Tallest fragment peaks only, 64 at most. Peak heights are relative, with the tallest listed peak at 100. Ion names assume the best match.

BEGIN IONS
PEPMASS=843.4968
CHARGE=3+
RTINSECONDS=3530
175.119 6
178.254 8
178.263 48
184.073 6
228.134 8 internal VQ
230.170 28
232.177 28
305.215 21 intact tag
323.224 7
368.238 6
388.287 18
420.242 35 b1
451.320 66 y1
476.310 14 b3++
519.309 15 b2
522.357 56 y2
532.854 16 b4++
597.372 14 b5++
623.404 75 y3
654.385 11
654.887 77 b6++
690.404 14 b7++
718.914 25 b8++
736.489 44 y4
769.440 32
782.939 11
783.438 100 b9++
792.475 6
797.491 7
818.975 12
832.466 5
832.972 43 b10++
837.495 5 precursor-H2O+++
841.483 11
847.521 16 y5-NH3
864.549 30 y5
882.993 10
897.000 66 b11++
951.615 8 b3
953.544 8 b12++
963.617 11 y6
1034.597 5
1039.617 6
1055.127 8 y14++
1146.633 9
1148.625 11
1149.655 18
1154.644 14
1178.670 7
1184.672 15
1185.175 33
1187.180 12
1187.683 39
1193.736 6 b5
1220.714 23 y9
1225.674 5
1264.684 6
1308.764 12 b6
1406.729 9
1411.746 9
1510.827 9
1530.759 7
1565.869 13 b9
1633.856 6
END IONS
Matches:
1. [+304.2071]-DVK[+304.2071]LEDAGEVQLTAK[+304.2071] 0.99
PTMs: a TMTpro tag on the N-terminus, a TMTpro tag on K3 and a TMTpro tag on K15
Bond coverage: 14 of 14
Taxon: Mus musculus
Order taken from the database: none

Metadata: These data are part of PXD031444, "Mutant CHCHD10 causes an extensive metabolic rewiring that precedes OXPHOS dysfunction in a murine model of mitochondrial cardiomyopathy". This sample is of Mus musculus origin. The sample: material: heart. Proteins were digested with trypsin. Fragmentation was carried out by HCD, with Orbitrap Fusion Lumos as the instrument.